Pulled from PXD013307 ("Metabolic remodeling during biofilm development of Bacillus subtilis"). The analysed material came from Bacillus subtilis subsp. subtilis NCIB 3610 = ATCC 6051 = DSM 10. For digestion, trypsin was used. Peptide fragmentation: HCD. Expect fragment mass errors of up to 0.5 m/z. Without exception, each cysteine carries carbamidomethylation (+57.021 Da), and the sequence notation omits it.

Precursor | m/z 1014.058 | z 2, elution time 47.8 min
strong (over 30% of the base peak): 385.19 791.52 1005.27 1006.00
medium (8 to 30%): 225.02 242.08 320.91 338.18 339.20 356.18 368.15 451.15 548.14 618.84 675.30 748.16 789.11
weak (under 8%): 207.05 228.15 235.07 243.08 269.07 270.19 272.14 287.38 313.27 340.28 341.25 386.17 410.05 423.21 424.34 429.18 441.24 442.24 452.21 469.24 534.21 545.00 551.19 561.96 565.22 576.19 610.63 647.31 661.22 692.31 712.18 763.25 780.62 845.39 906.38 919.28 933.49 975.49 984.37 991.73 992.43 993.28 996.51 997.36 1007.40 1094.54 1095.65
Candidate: RIDGHLAGLSTDLINIYR
How sure: 99%
PTMs: none
Elemental formula: C89H147N27O27
Calculated monoisotopic mass: 2026.0960 Da
Protein: Adenine deaminase (adeC, P39761)
Position in protein: 196-213
Observed mass: 2026.101 Da
Order taken from the database: R1-I2, H5-L6, A7-L9, Y17-R18
Fragment assignments:
b3 385.19
y6 791.52
precursor-H2O(2+) 1005.27
precursor-NH3(2+) 1006.00
b12(2+) 618.84
b6-NH3 675.30
a2 242.08
b15(2+) 789.11
b3-NH3 368.15
y2 338.18
y3 451.15
y9(2+) or y4-NH3 548.14
b3 iso1 386.17
b6 692.31
y9 1094.54
b2 270.19
y8 1007.40
y4 565.22
b9 933.49
y7 906.38
b4 442.24
a5 551.19
y3 iso1 452.21
y9 iso1 1095.65